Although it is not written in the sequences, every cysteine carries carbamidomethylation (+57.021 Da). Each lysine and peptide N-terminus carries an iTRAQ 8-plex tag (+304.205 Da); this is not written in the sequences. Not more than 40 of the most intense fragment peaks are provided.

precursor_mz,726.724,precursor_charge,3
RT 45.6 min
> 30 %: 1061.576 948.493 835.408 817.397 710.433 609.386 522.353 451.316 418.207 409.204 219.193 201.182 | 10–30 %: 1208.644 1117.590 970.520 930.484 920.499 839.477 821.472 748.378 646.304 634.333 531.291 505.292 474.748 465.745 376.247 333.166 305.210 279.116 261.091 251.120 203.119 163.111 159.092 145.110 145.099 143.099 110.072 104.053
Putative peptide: AEENSLLFMETSAK [confident, 99%]
Mods: only the fixed ones; Molecular formula: C81[13C]14H156N22[15N]2O31S; Monoisotopic mass: 2177.1499 Da; Bond coverage: 13 of 13; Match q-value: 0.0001; Cleavage: one end was not made by the enzyme
Annotated peaks: 1061.576 (b7+); 451.316 (y1+); 948.493 (b6+); 835.408 (b5+); 522.353 (y2+); 609.386 (y3+); 710.433 (y4+); 817.397 (b5-H2O+); 839.477 (y5+); 930.484 (b6-H2O+); 1208.644 (b8+); 251.120 (int. FM-CO); 104.053 (immonium M); 376.247 (b1+); 305.210 (cleaved tag); 261.091 (int. ME); 748.378 (b4+); 505.292 (b2+); 279.116 (int. FM); 634.333 (b3+); 970.520 (y6+); 821.472 (y5-H2O+); 1117.590 (y7+); 920.499 (a6+)

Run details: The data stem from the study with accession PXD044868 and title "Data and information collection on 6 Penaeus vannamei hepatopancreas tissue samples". The sample was prepared from Penaeus vannamei. Sample conditions: material: hepatopancreas; treatment: white spot syndrome virus infection; time: 12 h post infection. Cleavage enzyme: trypsin. Run on Q Exactive HF.